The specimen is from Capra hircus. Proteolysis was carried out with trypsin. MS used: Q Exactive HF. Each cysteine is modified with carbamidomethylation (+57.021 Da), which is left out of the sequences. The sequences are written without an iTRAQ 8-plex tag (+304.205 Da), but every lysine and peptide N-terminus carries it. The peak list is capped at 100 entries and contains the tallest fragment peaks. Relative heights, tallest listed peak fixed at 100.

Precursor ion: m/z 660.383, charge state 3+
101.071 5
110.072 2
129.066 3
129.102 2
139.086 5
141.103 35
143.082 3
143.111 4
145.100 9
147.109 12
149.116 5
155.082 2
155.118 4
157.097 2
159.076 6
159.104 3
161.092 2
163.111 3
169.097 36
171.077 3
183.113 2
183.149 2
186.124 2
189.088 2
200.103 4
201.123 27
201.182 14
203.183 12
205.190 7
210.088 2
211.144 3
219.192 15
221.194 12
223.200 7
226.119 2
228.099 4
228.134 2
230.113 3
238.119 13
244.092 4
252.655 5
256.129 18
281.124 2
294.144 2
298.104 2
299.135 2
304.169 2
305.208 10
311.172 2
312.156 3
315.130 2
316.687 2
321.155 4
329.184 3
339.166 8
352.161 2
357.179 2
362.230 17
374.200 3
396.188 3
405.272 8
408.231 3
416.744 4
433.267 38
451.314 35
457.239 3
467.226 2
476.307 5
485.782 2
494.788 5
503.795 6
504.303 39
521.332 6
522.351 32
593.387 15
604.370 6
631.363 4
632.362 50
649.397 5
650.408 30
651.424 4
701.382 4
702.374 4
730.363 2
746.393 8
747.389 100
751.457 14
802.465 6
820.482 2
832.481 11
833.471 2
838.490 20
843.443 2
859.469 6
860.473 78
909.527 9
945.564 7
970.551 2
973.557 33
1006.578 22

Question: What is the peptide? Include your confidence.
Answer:
  GAAQN[Deamidated]IIPASTGAAK - 0.99

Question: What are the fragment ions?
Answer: 101.071 (imm Q), 129.066 (GA internal), 141.103 (PA-CO internal), 143.082 (AA internal), 159.076 (AS internal), 161.092 (ST-CO internal), 169.097 (PA internal), 171.077 (ST-H2O internal), 183.149 (IP-CO internal), 189.088 (ST internal), 200.103 (AQ internal), 211.144 (IP internal), 230.113 (TGA internal), 238.119 (PAS-H2O internal), 244.092 (QN[Deamidated] internal), 256.129 (PAS internal), 305.208 (cleaved tag), 315.130 (AQN[Deamidated] internal), 362.230 (b1), 405.272 (a2), 433.267 (b2), 451.314 (y1), 476.307 (a3), 494.788 (y8-H2O(2+)), 503.795 (y8(2+)), 504.303 (b3), 522.351 (y2), 593.387 (y3), 604.370 (a4), 632.362 (b4), 650.408 (y4), 730.363 (b5-NH3), 747.389 (b5), 751.457 (y5), 820.482 (y6-H2O), 832.481 (a6), 838.490 (y6), 843.443 (b6-NH3), 860.473 (b6), 909.527 (y7), 945.564 (a7), 973.557 (b7), 1006.578 (y8)

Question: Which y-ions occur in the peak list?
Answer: y1, y2, y3, y4, y5, y6, y7 and y8.

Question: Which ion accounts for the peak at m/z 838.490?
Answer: m/z 838.490 is identified as y6, representing the last 6 residues (STGAAK), charge 1+.

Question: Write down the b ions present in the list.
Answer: b1, b2, b3, b4, b5, b6 and b7.